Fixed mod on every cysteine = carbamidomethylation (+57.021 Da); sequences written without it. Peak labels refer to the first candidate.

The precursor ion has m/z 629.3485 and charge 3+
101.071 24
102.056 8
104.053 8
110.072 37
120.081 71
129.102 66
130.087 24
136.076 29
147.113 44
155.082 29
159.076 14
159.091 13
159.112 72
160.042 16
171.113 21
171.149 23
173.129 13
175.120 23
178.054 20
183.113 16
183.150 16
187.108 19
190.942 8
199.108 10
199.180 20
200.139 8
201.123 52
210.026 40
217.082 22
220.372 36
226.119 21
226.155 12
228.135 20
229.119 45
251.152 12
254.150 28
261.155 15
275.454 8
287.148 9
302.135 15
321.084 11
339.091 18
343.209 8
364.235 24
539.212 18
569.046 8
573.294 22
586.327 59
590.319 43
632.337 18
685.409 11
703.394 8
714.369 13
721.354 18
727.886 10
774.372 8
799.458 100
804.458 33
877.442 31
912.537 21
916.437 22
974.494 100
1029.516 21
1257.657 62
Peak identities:
m/z 147.113: y1
m/z 261.155: y2
m/z 590.319: y5
m/z 721.354: y6
m/z 877.442: y8
m/z 974.494: y9
m/z 364.235: b3
m/z 685.409: b6
m/z 343.209: b6²⁺
m/z 799.458: b7
m/z 912.537: b8
m/z 129.102: y1-H2O
m/z 130.087: y1-NH3
m/z 573.294: y5-NH3
m/z 287.148: y5-NH3²⁺
m/z 199.180: a2
m/z 254.150: internal-PGV
m/z 102.056: immonium E
m/z 104.053: immonium M
m/z 110.072: immonium H
Leading candidate: LLHIHANIPGVMSEINK
Est. probability: 99%
Chemical formula: C84H140N24O23S
Monoisotopic mass: 1885.0244 Da
Precursor error: -0.4 ppm
Matched intensity: 38%
Bond coverage: 9 of 16
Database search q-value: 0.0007
Stretches of unproven order: L1-H3, I4-A6, G10-V11, S13-I15

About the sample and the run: Enzyme: trypsin. Run on Orbitrap Fusion. Charge deconvolution was applied to those fragments whose charge was readable.